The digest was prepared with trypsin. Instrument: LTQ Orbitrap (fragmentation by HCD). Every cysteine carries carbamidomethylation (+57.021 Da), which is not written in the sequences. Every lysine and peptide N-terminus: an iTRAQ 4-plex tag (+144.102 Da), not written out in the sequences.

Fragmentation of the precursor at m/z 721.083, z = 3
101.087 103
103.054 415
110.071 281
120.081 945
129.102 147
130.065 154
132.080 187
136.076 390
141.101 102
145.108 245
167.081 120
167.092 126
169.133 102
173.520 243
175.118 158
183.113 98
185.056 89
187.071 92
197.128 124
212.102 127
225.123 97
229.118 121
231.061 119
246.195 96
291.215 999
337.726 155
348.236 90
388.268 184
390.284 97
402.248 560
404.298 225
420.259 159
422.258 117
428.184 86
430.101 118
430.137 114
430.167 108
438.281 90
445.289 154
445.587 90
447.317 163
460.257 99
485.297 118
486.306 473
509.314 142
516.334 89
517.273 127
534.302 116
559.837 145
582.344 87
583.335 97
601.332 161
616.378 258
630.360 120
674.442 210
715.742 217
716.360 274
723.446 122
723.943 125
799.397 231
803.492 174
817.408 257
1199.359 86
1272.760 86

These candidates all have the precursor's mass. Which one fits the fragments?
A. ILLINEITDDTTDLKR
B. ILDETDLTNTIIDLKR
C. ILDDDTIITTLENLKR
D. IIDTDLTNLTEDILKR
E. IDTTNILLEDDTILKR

C
Matching the b and y ions to the spectrum gives 2 for A, 3 for B, 14 for C, 3 for D and 3 for E.

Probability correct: 0.99
Labelled peaks: y1 175.118, y2 447.317, y4 674.442, y4(2+) 337.726, y5 803.492, y5(2+) 402.248, y7(2+) 509.314, y8(2+) 559.837, y9(2+) 616.378, y11(2+) 723.446, b3 486.306, b4 601.332, b5 716.360, b6 817.408, b6-H2O 799.397, intact tag 145.108, y11(2+) isotope 723.943